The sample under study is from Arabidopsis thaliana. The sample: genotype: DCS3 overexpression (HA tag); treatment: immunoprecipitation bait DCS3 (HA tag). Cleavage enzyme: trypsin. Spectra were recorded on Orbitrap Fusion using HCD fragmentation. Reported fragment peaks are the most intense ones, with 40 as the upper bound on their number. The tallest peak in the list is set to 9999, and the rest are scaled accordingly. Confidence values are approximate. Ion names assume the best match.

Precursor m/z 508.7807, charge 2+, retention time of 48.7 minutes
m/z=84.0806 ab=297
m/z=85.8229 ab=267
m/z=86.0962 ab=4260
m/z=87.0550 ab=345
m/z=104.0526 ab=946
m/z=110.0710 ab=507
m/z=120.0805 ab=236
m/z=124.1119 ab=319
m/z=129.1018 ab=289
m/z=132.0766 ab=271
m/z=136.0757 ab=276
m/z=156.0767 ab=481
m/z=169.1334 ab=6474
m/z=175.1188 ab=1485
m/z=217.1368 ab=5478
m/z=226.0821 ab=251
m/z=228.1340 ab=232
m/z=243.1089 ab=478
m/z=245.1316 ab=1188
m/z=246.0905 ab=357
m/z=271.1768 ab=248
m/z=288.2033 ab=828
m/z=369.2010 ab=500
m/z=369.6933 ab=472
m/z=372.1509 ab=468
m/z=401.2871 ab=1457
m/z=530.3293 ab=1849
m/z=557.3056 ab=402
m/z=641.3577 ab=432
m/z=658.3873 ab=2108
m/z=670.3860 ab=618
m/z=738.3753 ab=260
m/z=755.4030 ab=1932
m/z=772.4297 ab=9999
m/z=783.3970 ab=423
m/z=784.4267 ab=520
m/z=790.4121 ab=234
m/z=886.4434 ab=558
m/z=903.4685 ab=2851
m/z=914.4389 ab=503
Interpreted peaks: 772.4297 y6, 217.1368 a2, 86.0962 imm L/I, 903.4685 y7, 658.3873 y5, 755.4030 y6-NH3, 530.3293 y4, 175.1188 y1, 401.2871 y3, 245.1316 b2, 104.0526 imm M, 288.2033 y2, 886.4434 y7-NH3, 243.1089 int(NQ), 372.1509 int(NQE), 641.3577 y5-NH3, 246.0905 int(MN), 87.0550 imm N, 271.1768 y2-NH3
Candidate peptides:
1. LMNQEILR - 0.99
Modified residues: none | Bond coverage: 7 of 7 | Precursor neutral mass: 1015.547 Da | Stretches of unproven order: none